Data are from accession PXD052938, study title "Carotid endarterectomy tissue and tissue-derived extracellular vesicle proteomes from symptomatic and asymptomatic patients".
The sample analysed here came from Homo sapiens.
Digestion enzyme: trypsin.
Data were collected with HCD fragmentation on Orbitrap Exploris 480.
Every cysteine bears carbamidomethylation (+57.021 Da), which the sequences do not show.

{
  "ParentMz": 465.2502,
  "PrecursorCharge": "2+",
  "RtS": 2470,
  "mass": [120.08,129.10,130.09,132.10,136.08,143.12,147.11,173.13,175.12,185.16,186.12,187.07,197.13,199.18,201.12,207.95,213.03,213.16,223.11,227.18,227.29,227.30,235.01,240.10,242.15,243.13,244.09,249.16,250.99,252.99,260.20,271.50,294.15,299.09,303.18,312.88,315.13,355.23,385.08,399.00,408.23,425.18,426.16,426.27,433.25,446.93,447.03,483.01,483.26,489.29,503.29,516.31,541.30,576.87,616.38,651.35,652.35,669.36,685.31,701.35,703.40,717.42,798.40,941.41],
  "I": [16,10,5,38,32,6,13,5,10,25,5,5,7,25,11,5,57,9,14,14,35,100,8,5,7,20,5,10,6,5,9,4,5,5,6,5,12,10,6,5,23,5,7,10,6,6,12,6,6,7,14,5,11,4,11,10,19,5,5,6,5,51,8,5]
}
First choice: ILQADQEL (very high)
PTMs: none
Molecular formula: C40H68N10O15
Monoisotopic mass: 928.4866 Da
Error: -0.8 ppm
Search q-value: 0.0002
Organism: Homo sapiens
Measured neutral mass: 928.486 Da
Assigned peaks:
132.10,y1+
199.18,a2+
227.18,b2+
243.13,y2-H2O+
355.23,b3+
426.27,b4+
541.30,b5+
651.35,b6-H2O+
669.36,b6+
685.31,y6-H2O+
798.40,b7+